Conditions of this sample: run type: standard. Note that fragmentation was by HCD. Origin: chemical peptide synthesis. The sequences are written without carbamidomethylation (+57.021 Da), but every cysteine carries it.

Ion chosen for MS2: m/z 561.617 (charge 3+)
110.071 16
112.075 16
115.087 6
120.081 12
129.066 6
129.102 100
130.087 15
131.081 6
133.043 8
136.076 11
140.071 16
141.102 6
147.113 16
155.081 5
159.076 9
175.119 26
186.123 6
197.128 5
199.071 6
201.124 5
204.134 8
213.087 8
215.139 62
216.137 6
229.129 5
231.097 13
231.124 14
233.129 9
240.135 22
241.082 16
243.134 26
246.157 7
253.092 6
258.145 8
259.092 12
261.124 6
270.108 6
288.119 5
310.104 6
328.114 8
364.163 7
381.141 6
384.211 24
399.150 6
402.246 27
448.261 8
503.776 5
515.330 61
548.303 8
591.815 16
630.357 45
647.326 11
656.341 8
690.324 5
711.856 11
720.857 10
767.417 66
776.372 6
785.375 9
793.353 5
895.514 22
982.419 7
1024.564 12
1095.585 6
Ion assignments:
ion	m/z
y1	175.119
y2	246.157
y4	402.246
y5	515.330
y6	630.357
y7	767.417
y7 2+	384.211
y8	895.514
y8 2+	448.261
y9	1024.564
y10	1095.585
y10 2+	548.303
y11 2+	591.815
y12 2+	656.341
y13 2+	720.857
y14 2+	785.375
b2	243.134
y2-NH3	229.129
y9-H2O 2+	503.776
y12-H2O 2+	647.326
y13-H2O 2+	711.856
y14-H2O 2+	776.372
a2	215.139
SA-CO internal	131.081
SA internal	159.076
EE-CO internal	231.097
EK-H2O internal	240.135
EE-H2O internal	241.082
HD internal	253.092
EK internal	258.145
EE internal	259.092
ESA-H2O internal	270.108
ESA internal	288.119
Imm-H	110.071
Peptide call: LEEESAEKHDIGVAR
Estimated confidence: 0.99
Modifications: none
Monoisotopic mass: 1681.8271 Da
Backbone bonds with an ion: 13 of 14
Order not fixed by the main ion series: G12-V13